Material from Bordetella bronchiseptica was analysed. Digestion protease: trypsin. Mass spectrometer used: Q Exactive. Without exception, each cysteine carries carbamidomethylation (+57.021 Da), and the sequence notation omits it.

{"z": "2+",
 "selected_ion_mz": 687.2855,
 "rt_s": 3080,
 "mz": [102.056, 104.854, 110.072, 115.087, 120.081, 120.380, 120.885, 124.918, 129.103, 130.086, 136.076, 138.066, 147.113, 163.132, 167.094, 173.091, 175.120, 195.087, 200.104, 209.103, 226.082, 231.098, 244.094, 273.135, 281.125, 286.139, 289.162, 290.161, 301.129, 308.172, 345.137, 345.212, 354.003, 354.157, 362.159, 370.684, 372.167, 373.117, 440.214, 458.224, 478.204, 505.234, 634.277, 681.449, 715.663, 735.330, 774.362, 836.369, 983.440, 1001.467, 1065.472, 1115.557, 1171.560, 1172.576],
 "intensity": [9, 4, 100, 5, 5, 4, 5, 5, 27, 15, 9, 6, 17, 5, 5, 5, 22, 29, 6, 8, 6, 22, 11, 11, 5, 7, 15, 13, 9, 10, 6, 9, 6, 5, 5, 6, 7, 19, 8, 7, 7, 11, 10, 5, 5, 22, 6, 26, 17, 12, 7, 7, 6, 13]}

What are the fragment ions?
a(1) 102.056, immonium F 120.081, y(1) 175.120, b(2)-H2O 226.082, b(2) 244.094, y(2) 289.162, b(3)-H2O 373.117, y(4) 505.234, y(5) 634.277, y(6) 735.330, y(7) 836.369, y(8) 983.440

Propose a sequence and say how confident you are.
ENM(ox)FTTESENR
Reliability: 99%